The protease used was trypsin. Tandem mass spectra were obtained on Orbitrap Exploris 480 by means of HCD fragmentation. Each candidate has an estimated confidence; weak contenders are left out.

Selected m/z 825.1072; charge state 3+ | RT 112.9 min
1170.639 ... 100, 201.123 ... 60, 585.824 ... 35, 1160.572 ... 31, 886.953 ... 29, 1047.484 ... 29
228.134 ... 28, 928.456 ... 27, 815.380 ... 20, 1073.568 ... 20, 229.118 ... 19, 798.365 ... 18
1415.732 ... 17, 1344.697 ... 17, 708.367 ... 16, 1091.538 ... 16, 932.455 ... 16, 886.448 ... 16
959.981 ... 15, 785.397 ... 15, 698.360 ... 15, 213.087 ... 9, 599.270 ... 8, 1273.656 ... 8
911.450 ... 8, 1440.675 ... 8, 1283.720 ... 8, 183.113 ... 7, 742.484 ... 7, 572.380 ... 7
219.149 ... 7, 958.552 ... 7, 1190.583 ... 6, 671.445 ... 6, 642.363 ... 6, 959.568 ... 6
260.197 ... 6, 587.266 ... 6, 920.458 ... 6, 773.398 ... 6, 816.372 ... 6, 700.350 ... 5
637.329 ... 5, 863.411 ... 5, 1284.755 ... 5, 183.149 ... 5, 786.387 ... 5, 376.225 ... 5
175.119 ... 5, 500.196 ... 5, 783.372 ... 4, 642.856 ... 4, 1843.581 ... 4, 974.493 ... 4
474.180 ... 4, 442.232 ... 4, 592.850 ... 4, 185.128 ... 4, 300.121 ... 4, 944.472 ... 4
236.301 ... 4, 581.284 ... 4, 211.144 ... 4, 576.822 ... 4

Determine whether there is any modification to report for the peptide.
No modifications to list.

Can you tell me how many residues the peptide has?
The peptide has 22 residues.

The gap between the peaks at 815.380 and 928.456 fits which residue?
They sit 113.076 apart, and that matches leucine or isoleucine (L/I) (residue mass 113.084).

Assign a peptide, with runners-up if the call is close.
DIDTEQLLYVLPDSEAVQAILK (confidence 0.99)

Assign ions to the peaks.
183.15 is LP-CO internal; 185.13 is AI internal; 201.12 is a2; 211.14 is LP internal; 213.09 is PD internal; 228.13 is VQ internal; 229.12 is b2; 260.20 is y2; 300.12 is PDS internal; 376.23 is LYV internal; 474.18 is DTEQ internal; 500.20 is PDSEA internal; 572.38 is y5; 576.82 is y11-H2O 2+; 585.82 is y11 2+; 599.27 is PDSEAV internal; 642.36 is y12 2+; 671.45 is y6; 742.48 is y7; 798.37 is b7-NH3; 815.38 is b7; 911.45 is b8-NH3; 928.46 is b8; 958.55 is y9; 1073.57 is y10; 1091.54 is b9; 1170.64 is y11; 1190.58 is b10; 1283.72 is y12